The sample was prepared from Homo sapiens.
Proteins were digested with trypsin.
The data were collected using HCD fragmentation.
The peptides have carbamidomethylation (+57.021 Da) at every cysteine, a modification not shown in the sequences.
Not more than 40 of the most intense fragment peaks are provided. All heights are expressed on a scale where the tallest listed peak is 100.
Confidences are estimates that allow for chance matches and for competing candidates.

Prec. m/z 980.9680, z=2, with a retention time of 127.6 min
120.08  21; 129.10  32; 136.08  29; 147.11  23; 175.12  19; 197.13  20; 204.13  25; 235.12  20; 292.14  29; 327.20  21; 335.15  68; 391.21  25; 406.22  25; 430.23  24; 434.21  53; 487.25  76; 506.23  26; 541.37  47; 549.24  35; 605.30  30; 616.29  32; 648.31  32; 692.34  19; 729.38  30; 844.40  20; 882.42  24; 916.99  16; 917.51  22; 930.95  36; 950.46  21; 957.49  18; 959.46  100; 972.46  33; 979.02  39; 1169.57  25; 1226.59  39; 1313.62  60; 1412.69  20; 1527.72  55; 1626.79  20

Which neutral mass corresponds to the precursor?
1959.921 Da, the result of (m/z minus 1.00728) times 2.

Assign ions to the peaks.
  147.11 y1 +K
  204.13 y2 +G
  430.23 y4 +PE
  487.25 y5 +G
  616.29 y6 +E
  729.38 y7 +I
  844.40 y8 +D
  957.49 y9 +I
  1169.57 y11 +PD
  1226.59 y12 +G
  1313.62 y13 +S
  1412.69 y14 +V
  1527.72 y15 +D
  1626.79 y16 +V
  882.42 y17++ +H
  930.95 y18++ +P
  335.15 b3 +(+43.01)-GPH
  434.21 b4 +V
  549.24 b5 +D
  648.31 b6 +V
  129.10 y1-H2O
  406.22 a4
  972.46 precursor-NH3++
  235.12 internal PH

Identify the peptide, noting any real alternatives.
(+43.01)-GPHVDVSGPDIDIEGPEGK [probable, 90%]